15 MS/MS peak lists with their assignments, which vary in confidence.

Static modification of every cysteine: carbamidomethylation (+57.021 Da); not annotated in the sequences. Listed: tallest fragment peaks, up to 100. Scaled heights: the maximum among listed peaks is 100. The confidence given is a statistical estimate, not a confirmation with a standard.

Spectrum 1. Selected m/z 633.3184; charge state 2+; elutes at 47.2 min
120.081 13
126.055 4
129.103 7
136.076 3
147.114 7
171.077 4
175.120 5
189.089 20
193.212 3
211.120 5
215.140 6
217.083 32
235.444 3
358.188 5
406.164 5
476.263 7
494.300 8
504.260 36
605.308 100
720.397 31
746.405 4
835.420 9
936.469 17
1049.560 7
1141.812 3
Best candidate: no confident match

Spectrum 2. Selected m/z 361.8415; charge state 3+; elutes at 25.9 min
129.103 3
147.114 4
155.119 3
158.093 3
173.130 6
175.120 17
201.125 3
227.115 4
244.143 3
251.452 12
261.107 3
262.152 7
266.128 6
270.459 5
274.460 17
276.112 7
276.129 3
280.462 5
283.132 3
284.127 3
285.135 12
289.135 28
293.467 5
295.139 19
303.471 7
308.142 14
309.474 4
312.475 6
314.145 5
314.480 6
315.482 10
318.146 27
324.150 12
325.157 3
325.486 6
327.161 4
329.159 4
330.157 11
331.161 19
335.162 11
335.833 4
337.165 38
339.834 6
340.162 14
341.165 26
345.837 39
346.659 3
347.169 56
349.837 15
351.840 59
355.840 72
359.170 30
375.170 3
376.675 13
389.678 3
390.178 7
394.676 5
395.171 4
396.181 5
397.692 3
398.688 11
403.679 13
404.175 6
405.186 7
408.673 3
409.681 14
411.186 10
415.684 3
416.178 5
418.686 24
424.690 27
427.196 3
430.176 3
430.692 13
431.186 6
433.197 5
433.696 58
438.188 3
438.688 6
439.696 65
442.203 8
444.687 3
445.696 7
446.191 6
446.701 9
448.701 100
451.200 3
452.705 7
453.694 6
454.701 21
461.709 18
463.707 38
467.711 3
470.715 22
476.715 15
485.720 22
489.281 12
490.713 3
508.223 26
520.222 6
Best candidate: unidentified

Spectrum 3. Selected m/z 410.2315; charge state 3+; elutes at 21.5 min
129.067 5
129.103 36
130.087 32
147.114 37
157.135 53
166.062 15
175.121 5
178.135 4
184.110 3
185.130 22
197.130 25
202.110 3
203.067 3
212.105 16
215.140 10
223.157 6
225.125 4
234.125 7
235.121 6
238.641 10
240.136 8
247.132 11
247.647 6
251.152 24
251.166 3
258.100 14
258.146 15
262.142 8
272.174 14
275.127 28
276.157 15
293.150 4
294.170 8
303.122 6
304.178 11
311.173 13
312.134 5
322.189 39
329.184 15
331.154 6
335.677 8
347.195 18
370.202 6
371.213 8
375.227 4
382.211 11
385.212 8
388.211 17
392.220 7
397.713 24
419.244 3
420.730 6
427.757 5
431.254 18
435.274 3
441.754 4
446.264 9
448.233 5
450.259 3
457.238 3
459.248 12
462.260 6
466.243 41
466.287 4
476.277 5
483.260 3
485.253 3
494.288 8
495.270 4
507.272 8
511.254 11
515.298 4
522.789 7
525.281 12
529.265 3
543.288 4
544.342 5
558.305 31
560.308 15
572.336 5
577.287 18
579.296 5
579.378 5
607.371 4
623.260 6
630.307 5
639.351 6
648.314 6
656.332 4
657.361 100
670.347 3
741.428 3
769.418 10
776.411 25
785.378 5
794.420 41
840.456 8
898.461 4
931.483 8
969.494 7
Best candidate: not identified

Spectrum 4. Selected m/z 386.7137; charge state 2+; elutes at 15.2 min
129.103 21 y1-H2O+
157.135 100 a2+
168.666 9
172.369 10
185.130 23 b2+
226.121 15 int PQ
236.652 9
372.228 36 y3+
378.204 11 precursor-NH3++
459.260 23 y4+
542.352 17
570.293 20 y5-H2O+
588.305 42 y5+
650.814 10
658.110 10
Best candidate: ALESPQK 70%

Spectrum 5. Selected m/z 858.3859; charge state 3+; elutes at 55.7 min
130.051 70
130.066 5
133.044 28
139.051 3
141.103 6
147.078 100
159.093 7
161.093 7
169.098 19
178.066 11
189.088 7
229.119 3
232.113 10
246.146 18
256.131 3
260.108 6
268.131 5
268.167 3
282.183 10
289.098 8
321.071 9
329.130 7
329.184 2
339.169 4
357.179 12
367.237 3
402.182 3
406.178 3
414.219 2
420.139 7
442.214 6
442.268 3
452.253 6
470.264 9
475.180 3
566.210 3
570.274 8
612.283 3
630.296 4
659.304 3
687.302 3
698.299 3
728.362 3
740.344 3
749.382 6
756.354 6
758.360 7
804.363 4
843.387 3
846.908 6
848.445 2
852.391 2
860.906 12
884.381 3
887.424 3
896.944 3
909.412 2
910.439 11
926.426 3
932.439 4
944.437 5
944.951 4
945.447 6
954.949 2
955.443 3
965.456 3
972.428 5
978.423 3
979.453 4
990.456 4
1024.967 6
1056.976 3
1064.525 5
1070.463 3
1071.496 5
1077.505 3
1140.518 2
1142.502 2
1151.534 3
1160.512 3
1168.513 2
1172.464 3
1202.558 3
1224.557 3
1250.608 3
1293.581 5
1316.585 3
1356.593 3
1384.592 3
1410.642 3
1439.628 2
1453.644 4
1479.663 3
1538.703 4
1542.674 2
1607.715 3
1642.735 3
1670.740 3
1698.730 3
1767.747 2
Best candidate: unidentified

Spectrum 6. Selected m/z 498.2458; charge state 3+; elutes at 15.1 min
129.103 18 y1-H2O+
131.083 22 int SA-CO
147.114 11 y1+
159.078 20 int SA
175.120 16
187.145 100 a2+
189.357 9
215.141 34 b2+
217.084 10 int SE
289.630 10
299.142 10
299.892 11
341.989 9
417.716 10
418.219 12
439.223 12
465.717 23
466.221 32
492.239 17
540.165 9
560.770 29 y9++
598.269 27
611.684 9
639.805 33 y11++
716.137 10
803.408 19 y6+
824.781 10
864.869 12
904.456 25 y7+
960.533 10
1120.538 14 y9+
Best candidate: TLSASETNEQREK 90%

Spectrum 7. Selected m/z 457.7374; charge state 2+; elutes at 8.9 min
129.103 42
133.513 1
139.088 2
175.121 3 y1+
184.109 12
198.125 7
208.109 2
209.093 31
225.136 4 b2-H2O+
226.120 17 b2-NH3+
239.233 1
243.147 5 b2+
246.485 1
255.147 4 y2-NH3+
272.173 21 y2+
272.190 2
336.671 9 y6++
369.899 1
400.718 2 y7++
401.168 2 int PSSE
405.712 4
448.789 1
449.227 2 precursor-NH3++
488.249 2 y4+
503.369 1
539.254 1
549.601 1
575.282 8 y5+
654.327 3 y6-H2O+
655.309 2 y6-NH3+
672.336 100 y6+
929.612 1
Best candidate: NKPSSEPR 98%

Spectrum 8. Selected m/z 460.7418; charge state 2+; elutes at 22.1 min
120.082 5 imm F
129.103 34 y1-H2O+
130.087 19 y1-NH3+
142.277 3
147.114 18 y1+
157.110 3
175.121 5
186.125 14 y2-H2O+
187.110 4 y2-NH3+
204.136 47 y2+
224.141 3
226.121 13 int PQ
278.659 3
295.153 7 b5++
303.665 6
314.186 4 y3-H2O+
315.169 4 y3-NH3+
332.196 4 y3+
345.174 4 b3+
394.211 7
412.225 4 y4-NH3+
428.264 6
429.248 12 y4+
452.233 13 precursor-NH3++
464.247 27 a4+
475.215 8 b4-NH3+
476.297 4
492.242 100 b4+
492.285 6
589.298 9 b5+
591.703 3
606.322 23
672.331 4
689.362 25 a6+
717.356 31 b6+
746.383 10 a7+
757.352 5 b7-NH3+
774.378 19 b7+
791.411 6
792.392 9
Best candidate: RMGFPQGK 90%

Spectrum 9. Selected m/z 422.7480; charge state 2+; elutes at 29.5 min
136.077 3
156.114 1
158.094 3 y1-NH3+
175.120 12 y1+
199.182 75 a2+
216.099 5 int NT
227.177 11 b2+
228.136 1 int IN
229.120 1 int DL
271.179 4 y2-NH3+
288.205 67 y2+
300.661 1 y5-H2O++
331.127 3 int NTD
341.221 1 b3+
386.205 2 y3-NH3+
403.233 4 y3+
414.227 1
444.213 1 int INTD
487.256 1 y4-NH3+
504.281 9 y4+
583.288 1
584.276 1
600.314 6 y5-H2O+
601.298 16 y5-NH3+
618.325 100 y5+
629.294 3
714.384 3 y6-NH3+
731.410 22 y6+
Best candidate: LINTDLR 98%

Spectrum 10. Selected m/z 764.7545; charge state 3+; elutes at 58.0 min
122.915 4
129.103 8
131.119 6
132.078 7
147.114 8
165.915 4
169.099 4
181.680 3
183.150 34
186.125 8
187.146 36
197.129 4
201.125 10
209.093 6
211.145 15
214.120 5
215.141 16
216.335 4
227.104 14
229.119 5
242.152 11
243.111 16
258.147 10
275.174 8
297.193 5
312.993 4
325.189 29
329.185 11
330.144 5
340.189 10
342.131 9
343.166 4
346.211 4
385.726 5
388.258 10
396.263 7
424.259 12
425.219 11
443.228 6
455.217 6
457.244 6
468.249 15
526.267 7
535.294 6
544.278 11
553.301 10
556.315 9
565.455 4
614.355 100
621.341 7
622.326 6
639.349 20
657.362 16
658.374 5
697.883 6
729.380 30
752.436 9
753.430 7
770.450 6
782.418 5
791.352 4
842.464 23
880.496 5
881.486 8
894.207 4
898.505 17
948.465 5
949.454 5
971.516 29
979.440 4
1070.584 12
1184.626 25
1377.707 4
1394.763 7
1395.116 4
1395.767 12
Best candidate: unidentified

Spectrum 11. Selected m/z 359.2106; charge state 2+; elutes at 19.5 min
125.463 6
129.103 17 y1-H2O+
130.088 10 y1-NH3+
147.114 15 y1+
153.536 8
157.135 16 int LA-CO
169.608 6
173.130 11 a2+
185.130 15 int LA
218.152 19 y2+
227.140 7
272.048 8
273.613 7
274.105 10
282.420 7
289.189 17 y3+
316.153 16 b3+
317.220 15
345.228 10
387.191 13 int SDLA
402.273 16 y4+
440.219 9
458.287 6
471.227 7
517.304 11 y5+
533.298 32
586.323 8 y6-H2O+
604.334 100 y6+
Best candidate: LSDLAAK 95%

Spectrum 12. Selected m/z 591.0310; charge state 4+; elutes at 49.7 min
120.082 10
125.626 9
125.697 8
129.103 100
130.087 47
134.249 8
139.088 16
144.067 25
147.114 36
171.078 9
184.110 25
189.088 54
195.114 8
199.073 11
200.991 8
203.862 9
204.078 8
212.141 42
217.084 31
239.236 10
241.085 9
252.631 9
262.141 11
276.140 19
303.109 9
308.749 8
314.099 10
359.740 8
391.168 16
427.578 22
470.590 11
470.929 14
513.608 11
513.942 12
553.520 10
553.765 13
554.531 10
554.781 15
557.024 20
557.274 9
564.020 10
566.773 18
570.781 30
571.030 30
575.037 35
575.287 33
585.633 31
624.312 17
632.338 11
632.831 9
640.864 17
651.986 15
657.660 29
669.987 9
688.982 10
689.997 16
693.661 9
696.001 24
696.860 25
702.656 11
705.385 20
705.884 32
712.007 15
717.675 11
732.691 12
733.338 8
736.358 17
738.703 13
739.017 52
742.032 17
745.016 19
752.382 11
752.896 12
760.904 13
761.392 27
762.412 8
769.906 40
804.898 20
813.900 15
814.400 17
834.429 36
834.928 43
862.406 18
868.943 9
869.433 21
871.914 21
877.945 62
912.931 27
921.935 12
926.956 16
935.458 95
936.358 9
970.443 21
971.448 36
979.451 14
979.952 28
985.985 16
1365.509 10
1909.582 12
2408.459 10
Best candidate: no reliable match

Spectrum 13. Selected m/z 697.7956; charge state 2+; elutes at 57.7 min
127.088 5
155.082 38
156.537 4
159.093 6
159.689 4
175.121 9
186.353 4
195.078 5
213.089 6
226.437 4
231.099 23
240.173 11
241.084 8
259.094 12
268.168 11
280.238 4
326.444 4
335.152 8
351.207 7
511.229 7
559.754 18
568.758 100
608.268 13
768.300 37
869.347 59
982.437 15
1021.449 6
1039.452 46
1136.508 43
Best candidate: unassigned

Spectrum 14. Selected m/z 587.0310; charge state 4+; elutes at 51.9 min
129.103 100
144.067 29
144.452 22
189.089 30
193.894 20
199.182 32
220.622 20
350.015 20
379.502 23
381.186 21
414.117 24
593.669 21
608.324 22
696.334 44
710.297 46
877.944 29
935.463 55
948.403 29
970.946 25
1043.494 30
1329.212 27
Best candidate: not identified

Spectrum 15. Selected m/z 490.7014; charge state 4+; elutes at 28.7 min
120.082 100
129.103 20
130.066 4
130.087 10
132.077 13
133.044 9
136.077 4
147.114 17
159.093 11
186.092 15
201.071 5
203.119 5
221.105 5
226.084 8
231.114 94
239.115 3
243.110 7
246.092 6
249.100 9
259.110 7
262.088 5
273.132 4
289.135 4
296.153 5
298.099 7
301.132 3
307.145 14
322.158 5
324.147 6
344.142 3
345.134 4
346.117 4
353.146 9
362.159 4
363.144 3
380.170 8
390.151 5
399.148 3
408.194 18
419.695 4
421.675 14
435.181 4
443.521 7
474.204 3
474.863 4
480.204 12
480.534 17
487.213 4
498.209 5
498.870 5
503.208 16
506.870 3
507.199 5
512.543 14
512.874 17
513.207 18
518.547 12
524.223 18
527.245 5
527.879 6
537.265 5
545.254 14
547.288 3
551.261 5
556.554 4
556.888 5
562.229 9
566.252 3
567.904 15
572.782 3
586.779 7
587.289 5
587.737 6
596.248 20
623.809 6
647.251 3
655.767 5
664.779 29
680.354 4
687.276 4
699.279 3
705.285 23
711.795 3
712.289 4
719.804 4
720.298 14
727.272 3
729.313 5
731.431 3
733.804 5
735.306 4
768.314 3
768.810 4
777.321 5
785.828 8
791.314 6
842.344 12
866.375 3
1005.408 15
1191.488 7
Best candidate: none found

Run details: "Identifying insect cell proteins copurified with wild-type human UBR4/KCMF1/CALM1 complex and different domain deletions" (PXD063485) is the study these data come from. The analysed material came from Trichoplusia ni. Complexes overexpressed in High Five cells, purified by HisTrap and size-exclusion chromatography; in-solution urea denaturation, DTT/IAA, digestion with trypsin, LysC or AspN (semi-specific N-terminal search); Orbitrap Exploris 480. Experimental condition: strain: High Five cells; material: purified recombinant human UBR4/KCMF1/CALM1 complex with copurified insect proteins; extract: HisTrap affinity and size-exclusion purification. enzyme=trypsin. Spectra from Orbitrap Exploris 480, fragmentation method HCD.